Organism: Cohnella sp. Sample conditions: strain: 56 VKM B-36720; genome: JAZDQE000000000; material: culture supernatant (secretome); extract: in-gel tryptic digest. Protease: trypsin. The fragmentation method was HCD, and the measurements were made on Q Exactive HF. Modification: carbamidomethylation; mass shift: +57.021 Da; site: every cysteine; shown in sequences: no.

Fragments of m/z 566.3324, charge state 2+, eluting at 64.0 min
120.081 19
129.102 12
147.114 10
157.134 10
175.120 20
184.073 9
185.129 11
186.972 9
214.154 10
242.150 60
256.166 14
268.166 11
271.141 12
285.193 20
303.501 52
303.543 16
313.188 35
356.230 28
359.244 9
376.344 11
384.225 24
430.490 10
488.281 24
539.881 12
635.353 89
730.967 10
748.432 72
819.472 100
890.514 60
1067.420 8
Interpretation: AGLAAIFEALR [very strong, 99%]
Modifications: none; Formula: C52H86N14O14; Explained intensity: 77%; Backbone bonds with an ion: 7 of 10; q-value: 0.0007; From protein: M20/M25/M40 family metallo-hydrolase (KB449_10465, A0ABT6TEX2); Location: 113-123; Precursor neutral mass: 1130.650 Da; Order not fixed by the main ion series: A1-L3, A9-L10
Fragment matches: 120.081 = immonium F | 157.134 = int. LA-28 | 175.120 = y_1 | 185.129 = int. LA | 214.154 = a_3 | 242.150 = b_3 | 256.166 = int. LAA | 285.193 = a_4 | 313.188 = b_4 | 356.230 = a_5 | 359.244 = y_3 | 384.225 = b_5 | 488.281 = y_4 | 635.353 = y_5 | 748.432 = y_6 | 819.472 = y_7 | 890.514 = y_8